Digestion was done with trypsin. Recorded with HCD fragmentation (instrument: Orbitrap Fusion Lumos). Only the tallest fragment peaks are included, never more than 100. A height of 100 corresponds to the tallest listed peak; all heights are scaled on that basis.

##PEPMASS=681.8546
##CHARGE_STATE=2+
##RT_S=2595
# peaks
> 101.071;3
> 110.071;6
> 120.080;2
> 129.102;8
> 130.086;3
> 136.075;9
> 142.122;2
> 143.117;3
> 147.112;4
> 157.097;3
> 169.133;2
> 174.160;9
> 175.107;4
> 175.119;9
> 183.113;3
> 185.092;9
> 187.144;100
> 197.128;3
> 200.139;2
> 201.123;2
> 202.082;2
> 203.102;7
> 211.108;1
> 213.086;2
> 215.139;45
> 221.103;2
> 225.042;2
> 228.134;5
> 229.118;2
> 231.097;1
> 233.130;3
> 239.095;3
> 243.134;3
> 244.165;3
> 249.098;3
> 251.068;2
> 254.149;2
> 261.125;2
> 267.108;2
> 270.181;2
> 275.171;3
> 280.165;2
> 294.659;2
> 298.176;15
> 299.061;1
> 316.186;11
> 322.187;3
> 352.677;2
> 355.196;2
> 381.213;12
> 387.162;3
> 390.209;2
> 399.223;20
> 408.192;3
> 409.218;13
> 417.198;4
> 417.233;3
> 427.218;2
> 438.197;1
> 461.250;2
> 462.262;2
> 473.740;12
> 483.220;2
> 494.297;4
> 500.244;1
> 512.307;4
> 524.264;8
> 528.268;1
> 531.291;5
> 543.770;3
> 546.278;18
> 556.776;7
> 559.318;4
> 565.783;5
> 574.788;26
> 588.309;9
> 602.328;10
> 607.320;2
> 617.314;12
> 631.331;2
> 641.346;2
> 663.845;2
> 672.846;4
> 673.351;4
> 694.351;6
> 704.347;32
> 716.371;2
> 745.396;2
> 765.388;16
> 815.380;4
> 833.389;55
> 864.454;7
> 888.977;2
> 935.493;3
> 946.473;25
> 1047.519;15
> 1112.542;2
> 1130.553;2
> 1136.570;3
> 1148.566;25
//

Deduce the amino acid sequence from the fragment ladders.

A precursor at m/z 681.8546 with charge 2+ means a neutral mass of 1361.695 Da.

From the C-terminus, the y series, with water plus one proton (19.018) as its origin:
y1 175.119: +156.101 = R
y2 322.187: +147.068 = F
y3 409.218: +87.031 = S
y4 546.278: +137.060 = H
y5 617.314: +71.036 = A
y6 704.347: +87.033 = S
y7 833.389: +129.042 = E
y8 946.473: +113.084 = L/I
y9 1047.519: +101.046 = T
y10 1148.566: +101.047 = T
The last y ion falls 214.14 short of MH+, which corresponds to possibly L/I + T

b series, read from the N-terminus, starting from a proton (1.007):
b2 215.139: +214.132 = possibly L/I + T
b3 316.186: +101.047 = T
b4 417.233: +101.047 = T

From these steps alone: {214.132}TTLESAHSFR. Read L as L or I.

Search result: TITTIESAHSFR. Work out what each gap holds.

The gap of 214.132 is TI, calculated 214.132.
Whole peptide: calculated 1361.694 Da, measured 1361.695.

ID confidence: 99%
Labelled peaks:
- imm H, 110.071
- imm F, 120.080
- int(TT-CO), 175.107
- y1, 175.119
- int(TT-H2O), 185.092
- a2, 187.144
- b2-H2O, 197.128
- int(TT), 203.102
- b2, 215.139
- int(IE), 243.134
- b3-H2O, 298.176
- b3, 316.186
- y2, 322.187
- y6^2, 352.677
- b4-H2O, 399.223
- y7-H2O^2, 408.192
- y3, 409.218
- y7^2, 417.198
- b4, 417.233
- y8^2, 473.740
- b5-H2O, 512.307
- y9^2, 524.264
- y4-H2O, 528.268
- y4, 546.278
- y10-H2O^2, 565.783
- y10^2, 574.788
- y5, 617.314
- y11^2, 631.331
- b6-H2O, 641.346
- parent-H2O^2, 672.846
- parent-H2O^2+i, 673.351
- y6, 704.347
- y7-H2O, 815.380
- y7, 833.389
- y8, 946.473
- y9, 1047.519
- y10-H2O, 1130.553
- y10, 1148.566